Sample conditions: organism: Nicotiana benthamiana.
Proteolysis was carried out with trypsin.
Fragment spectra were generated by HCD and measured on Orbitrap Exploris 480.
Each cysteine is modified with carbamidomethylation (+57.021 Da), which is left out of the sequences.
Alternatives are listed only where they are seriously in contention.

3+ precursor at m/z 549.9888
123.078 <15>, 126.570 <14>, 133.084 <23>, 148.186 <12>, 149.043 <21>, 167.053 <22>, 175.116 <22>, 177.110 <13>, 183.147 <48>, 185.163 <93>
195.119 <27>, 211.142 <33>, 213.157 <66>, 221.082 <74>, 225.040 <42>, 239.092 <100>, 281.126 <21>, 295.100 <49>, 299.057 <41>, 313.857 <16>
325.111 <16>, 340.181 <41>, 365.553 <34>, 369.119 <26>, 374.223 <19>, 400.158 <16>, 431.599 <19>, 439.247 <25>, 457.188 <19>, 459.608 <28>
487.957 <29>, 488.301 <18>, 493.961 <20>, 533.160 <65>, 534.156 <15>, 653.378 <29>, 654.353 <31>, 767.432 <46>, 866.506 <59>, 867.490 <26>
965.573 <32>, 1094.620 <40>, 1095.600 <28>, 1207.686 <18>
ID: VIMPLEVVLTSYKR
Confidence: 99%
Other contenders: none close
Formula: C76H130N18O20S
Explained intensity: 31%
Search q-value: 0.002
Precursor neutral mass: 1646.945 Da
Fragment annotation:
175.116	y1
654.353	y5
767.432	y6
866.506	y7
965.573	y8
1094.620	y9
1207.686	y10
213.157	b2
185.163	a2
340.181	int. PLE